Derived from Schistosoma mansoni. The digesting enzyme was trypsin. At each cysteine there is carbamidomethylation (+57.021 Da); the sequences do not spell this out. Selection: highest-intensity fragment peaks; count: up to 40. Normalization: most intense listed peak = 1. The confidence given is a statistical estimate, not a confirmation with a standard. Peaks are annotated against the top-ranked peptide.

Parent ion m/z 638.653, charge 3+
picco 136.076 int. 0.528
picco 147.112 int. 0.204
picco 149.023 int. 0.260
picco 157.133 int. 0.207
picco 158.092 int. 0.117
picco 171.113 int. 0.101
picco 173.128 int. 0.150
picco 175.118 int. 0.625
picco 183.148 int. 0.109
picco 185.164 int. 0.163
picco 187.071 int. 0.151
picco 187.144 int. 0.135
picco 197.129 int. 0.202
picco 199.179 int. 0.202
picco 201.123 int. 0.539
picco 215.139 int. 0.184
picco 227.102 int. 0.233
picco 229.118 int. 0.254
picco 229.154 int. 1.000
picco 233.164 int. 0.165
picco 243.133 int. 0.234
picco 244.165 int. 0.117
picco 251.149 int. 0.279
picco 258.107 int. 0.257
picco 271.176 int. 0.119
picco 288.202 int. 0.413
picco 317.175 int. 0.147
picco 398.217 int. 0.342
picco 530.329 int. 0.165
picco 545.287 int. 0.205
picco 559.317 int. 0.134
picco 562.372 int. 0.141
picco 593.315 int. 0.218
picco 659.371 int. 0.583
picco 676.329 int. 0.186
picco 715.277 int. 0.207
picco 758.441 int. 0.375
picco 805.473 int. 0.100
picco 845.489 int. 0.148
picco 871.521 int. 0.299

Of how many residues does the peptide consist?
17 residues in total.

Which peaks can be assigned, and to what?
175.118 → y1
288.202 → y2
530.329 → y4
659.371 → y5
758.441 → y6
871.521 → y7
187.071 → b2
258.107 → b3
158.092 → y1-NH3
271.176 → y2-NH3

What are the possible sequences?
* ADAADPEMLELVELEIR, 0.99

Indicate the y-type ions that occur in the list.
y1, y2, y4, y5, y6 and y7.

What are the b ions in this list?
b2 and b3.

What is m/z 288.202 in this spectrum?
The ion at m/z 288.202 is y2, corresponding to the last 2 residues (IR), charge 1+.

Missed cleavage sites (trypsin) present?
It has none.